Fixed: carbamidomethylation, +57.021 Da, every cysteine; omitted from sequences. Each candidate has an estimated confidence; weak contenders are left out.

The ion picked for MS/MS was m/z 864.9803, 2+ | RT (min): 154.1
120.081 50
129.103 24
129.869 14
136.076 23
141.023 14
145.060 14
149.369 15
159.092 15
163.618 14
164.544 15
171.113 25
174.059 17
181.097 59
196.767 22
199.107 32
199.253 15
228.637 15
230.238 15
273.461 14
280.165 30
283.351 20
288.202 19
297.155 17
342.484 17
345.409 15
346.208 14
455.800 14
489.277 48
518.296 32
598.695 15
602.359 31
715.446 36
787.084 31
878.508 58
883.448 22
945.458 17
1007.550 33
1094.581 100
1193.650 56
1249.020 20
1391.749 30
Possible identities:
- [Gln->pyro-Glu]-QLIPTVSEYLLSNLR (confident)
Mods: cyclisation to pyroglutamate on the N-terminus
Explained intensity: 54%
Bond coverage: 9 of 14
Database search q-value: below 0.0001
From protein: Huntingtin (htt, A0A8P4K7P9)
Protein's organism: Dicentrarchus labrax
Order taken from the database: Q1-I3, P4-T5, S12-N13, L14-R15
Labelled peaks: imm. Y at 136.076; int. PT-CO at 171.113; int. PT-H2O at 181.097; int. PT at 199.107; y2 at 288.202; y4 at 489.277; b5-H2O at 518.296; y5 at 602.359; y6 at 715.446; y7 at 878.508; y8 at 1007.550; y9 at 1094.581; y10 at 1193.650; y12 at 1391.749

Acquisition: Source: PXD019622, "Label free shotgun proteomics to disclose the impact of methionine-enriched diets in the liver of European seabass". Sample from Dicentrarchus labrax. Recorded for this sample: material: liver; time: 85 days of feeding. Cleavage enzyme: trypsin. The spectra were recorded on Q Exactive.